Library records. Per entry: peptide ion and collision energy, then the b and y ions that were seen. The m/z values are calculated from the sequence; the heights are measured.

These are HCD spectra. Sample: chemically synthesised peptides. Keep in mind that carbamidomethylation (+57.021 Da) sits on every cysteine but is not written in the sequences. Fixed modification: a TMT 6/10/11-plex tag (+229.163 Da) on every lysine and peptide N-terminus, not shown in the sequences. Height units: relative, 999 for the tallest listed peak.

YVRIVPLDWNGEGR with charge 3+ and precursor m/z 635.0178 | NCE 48
175.119 473 y1
232.140 806 y2
324.705 999 b3++
361.183 43 y3
381.247 150 b4++
393.234 752 b1
418.204 215 y4
430.781 161 b5++
479.308 118 b6++
492.302 451 b2
532.247 172 y5
535.850 86 b7++
593.363 591 b8++
648.403 75 b3
686.403 32 b9++
718.327 677 y6
761.487 43 b4
833.354 118 y7
860.556 21 b5
946.438 64 y8
957.608 21 b6
1043.490 183 y9
1142.559 32 y10
1185.719 75 b8
1255.643 21 y11

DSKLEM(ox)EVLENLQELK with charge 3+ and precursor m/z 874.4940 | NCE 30
345.197 130 b1
376.276 609 y1
451.789 130 b4++
489.360 529 y2
516.310 280 b5++
618.402 719 y3
654.349 440 b7++
703.884 809 b8++
746.461 999 y4
760.426 789 b9++
824.947 649 b10++
859.545 270 y5
881.969 969 b11++
938.511 769 b12++
973.588 430 y6
1002.540 509 b13++
1067.061 300 b14++
1102.631 360 y7
1123.603 160 b15++
1139.142 180 y15++
1215.715 200 y8

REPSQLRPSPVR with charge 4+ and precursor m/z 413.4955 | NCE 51
175.119 999 y1
186.124 20 y3++
193.639 400 b1++
258.161 140 b2++
274.187 90 y2
278.166 20 y5++
306.687 90 b3++
350.203 150 b4++
356.217 20 y6++
366.219 30 b7+++
371.240 260 y3
386.271 80 b1
398.570 20 b8+++
414.232 170 b5++
458.272 200 y4
470.774 50 b6++
515.314 40 b2
520.304 30 y9++
555.325 430 y5
568.830 10 y10++
612.367 20 b3
699.399 70 b4
827.457 50 b5
940.541 20 b6

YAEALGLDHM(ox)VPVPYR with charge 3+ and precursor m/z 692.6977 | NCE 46
175.119 579 y1
338.182 60 y2
393.234 410 b1
435.235 360 y3
464.271 360 b2
534.303 60 y4
593.313 999 b3
600.317 70 b9++
631.356 639 y5
664.350 949 b4
730.425 220 y6
777.434 320 b5
834.456 470 b6
877.460 20 y7
947.540 90 b7
1062.567 370 b8

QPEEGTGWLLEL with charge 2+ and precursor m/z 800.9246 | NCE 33
132.102 50 y1
261.145 90 y2
358.229 230 b1
374.229 60 y3
487.313 20 y4
584.324 110 b3
713.367 170 b4
770.388 110 b5
871.436 210 b6
928.457 999 b7
1114.537 689 b8
1227.621 400 b9
1340.705 100 b10